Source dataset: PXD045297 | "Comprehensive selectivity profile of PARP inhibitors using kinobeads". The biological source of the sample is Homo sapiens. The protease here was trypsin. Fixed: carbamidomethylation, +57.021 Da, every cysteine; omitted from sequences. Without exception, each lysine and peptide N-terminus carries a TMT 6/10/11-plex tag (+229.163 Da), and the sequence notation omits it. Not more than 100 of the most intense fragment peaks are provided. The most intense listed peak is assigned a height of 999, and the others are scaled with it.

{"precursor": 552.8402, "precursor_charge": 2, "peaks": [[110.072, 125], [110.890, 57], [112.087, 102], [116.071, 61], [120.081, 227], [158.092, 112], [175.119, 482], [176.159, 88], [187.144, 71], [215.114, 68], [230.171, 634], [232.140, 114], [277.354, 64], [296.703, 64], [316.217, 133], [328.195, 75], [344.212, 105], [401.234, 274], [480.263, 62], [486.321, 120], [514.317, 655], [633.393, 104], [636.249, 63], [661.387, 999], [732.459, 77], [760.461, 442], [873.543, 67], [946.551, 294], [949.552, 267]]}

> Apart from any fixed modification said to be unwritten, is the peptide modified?
No, nothing to report.

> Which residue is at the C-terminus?
R = arginine.

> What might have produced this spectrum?
1. NGIFVLGR (confidence 0.99)

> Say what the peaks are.
  112.087 imm(R-NH3)
  120.081 imm(F)
  158.092 y1-NH3
  175.119 y1
  215.114 y2-NH3
  230.171 tag ion
  232.140 y2
  316.217 a1
  328.195 y3-NH3
  344.212 b1
  401.234 b2
  486.321 a3
  514.317 b3
  633.393 a4
  661.387 b4
  732.459 a5
  760.461 b5
  873.543 b6

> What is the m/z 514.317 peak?
Identity of m/z 514.317: b3 - the first 3 residues (NGI), charge 1+.